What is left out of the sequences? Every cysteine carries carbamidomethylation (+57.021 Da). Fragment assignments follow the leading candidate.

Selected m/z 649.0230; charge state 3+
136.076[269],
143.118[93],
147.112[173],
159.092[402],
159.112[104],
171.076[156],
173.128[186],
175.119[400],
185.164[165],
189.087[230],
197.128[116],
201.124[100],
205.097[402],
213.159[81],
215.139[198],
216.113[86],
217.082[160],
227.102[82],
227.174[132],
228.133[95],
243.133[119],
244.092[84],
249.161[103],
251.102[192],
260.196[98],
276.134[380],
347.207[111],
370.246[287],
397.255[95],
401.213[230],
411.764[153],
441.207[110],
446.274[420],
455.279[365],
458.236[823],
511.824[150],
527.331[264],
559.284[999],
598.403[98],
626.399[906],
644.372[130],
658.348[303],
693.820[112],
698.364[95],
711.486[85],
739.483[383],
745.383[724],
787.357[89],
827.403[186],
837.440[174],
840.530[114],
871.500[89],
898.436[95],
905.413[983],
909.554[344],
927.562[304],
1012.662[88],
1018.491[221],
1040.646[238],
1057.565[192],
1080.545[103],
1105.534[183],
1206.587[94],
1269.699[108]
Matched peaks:
171.076	TS-18 internal
173.128	SL-28 internal
175.119	y1
185.164	LV-28 internal
189.087	TS internal
197.128	LT-18 internal
201.124	SL internal
213.159	LV internal
215.139	LT internal
227.102	PE internal
370.246	b7^2
401.213	y3
411.764	b8-18^2
441.207	y4-17
455.279	b9-18^2
458.236	y4
511.824	b10-18^2
527.331	b5
559.284	y5
598.403	a6
626.399	b6
658.348	y6
711.486	a7
739.483	b7
745.383	y7
840.530	b8
905.413	y8
909.554	b9-18
927.562	b9
1012.662	a10
1018.491	y9
1040.646	b10
1105.534	y10
1206.587	y11
1269.699	b12-18
Ranking: {"RLGSLVLTSLCSVTGPER": "99%"}
Modified residues: only the fixed ones | Chemical formula: C82H145N25O27S | Theoretical neutral mass: 1944.0462 Da | Mass error: +0.5 ppm | Explained intensity: 68% | Bonds covered: 12 of 17

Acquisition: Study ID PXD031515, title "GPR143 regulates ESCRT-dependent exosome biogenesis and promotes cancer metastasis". The sample derives from Homo sapiens. What were the spectra measured on? Q Exactive.